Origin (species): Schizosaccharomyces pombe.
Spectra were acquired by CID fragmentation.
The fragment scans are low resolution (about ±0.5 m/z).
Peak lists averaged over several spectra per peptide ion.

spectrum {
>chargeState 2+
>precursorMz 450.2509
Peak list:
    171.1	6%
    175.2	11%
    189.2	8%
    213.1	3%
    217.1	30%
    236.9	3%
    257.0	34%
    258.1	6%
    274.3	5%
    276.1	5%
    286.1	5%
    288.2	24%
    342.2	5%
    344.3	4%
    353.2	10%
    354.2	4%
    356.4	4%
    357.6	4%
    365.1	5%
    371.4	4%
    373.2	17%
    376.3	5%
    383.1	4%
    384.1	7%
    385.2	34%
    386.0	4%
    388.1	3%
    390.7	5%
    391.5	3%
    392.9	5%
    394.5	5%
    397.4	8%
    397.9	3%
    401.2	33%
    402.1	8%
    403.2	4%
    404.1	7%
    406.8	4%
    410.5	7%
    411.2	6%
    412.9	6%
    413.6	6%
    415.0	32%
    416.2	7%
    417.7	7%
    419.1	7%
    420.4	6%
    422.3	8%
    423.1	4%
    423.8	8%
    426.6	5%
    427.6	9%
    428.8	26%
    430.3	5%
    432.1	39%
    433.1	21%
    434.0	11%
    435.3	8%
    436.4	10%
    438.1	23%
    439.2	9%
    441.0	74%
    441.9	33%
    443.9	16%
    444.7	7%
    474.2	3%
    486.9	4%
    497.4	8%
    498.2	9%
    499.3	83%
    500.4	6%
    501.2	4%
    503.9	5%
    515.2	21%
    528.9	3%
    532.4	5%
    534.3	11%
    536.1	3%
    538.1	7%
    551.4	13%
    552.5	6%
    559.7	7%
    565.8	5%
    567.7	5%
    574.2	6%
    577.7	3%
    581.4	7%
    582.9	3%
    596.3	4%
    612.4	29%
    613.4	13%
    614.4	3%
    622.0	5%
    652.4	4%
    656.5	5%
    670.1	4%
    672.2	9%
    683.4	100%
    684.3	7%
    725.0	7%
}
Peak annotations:
175.2: y1+
189.2: a2+
217.1: b2+
288.2: y2+ or b3+
373.2: a4+
385.2: y3+
401.2: b4+
402.1: b4+ M+1
441.0: p-H2O++
498.2: b5-NH3+
499.3: y4+
500.4: y4+ M+1
515.2: b5+
612.4: y5+
613.4: y5+ M+1
683.4: y6+
684.3: y6+ M+1
Best hit: SEAINPIR
Est. probability: 0.99
Runners-up: n/a
Modifications: none; Molecular formula: C38H66N12O13; Theoretical neutral mass: 898.4872 Da; Cleavages seen: 5 of 7; From protein: Lysine-specific histone demethylase 1 (lsd1, Q9Y802); Position in protein: 679-686; Protein's organism: Schizosaccharomyces pombe; Order not shown by the fragments: S1-E2, P6-I7